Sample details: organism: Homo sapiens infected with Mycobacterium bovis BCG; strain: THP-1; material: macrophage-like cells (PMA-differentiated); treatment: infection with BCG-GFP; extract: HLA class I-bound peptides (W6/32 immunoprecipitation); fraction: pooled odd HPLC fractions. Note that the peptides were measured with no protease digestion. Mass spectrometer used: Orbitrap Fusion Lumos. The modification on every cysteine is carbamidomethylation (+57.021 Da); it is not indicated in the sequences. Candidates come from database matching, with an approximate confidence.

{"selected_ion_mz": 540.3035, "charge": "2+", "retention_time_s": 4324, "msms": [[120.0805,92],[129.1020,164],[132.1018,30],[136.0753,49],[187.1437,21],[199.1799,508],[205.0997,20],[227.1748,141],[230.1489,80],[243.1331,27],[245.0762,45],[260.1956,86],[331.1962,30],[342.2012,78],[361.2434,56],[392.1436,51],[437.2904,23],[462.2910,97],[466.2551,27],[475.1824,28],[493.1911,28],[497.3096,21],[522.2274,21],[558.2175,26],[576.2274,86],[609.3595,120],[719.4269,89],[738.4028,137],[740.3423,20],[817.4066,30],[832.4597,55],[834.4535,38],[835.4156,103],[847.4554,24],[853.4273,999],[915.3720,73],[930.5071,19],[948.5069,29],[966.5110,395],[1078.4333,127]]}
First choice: LLDEFTTKL, very high
Modifications: none | Monoisotopic mass: 1078.5910 Da | Explained intensity: 76% | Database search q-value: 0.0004 | From protein: Syntaxin-binding protein 3 (STXBP3, O00186) | Residues: 36-44 | Precursor neutral mass: 1078.592 Da | Residues the ladder does not order: none
Peak assignments: y_1 +L at 132.1018, y_2 +K at 260.1956, y_3 +T at 361.2434, y_4 +T at 462.2910, y_5 +F at 609.3595, y_6 +E at 738.4028, y_7 +D at 853.4273, y_8 +L at 966.5110, b_2 +LL at 227.1748, b_3 +D at 342.2012, b_8 at 948.5069, y_7-18 at 835.4156, a_2 at 199.1799, int(TK) at 230.1489, int(DE) at 245.0762, int(TTK) at 331.1962, int(DEF) at 392.1436, int(DEFT) at 493.1911, Imm-F at 120.0805